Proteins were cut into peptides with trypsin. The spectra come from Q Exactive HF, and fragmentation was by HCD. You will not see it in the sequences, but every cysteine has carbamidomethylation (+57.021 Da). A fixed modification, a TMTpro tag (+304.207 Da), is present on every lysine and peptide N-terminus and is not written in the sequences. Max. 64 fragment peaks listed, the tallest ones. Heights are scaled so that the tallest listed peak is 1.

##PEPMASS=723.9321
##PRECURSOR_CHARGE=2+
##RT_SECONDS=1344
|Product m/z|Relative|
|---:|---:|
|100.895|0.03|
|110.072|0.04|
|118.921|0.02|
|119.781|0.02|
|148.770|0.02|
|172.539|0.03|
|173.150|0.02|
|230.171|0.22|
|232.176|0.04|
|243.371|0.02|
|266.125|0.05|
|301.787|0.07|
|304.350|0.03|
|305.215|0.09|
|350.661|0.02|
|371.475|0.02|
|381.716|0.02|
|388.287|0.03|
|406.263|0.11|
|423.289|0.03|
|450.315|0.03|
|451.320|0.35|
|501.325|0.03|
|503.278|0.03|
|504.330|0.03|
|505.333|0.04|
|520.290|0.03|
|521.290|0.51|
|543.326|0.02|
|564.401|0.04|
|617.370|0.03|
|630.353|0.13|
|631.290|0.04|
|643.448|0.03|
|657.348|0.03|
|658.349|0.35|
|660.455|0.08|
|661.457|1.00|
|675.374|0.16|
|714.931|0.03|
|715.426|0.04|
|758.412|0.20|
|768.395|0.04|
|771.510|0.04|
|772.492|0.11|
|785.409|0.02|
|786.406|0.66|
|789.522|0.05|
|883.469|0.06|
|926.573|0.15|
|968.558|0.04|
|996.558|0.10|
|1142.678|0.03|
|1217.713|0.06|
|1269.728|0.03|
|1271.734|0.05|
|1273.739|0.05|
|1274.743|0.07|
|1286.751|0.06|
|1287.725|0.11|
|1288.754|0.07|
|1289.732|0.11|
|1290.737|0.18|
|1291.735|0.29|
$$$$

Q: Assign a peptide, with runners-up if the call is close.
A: TDHQPIK - 99%

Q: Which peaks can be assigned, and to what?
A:
451.320	y1
564.401	y2
661.457	y3
789.522	y4
926.573	y5
406.263	b1
521.290	b2
658.349	b3
786.406	b4
883.469	b5
643.448	y3-H2O
771.510	y4-H2O
772.492	y4-NH3
503.278	b2-H2O
768.395	b4-H2O
630.353	a3
758.412	a4
714.931	prec-H2O 2+
715.426	prec-NH3 2+
266.125	internal HQ
110.072	immonium H
305.215	whole tag